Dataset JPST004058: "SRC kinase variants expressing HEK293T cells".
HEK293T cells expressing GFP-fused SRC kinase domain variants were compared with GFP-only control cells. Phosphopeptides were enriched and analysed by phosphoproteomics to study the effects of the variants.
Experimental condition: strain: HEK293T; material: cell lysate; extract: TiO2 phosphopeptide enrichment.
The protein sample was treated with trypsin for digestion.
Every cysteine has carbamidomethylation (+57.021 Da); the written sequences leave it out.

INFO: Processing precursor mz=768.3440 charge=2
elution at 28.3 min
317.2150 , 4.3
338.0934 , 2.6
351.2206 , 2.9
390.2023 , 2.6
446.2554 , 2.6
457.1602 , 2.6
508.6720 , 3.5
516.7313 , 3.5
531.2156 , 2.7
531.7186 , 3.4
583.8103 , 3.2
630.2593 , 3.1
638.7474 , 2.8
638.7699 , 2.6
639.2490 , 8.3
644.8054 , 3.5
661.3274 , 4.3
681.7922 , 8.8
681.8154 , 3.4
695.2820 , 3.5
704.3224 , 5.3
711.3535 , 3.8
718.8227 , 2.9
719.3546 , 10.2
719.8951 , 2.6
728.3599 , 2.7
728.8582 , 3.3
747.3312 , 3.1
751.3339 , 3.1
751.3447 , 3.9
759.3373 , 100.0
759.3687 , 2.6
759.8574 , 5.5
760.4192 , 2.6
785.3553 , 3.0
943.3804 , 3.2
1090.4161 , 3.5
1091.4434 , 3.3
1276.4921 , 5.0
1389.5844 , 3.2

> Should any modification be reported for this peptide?
Yes, record phosphorylation on Y6.

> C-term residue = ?
Residue: lysine (K).

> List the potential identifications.
EIFDRY(ph)GEEGLK, firm

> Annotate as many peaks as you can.
317.2150 → y3
446.2554 → y4
390.2023 → b3
661.3274 → b5
1090.4161 → b8
1276.4921 → b10
638.7474 → b10^2+
1389.5844 → b11
695.2820 → b11^2+
638.7699 → y10-NH3^2+
943.3804 → b7-H2O
719.3546 → prec-H3PO4^2+
759.3373 → prec-H2O^2+
457.1602 → RY(ph)G internal

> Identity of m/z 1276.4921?
The identity of the m/z 1276.4921 peak is b10: the first 10 residues (EIFDRYGEEG), charge 1+.

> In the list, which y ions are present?
y3 and y4.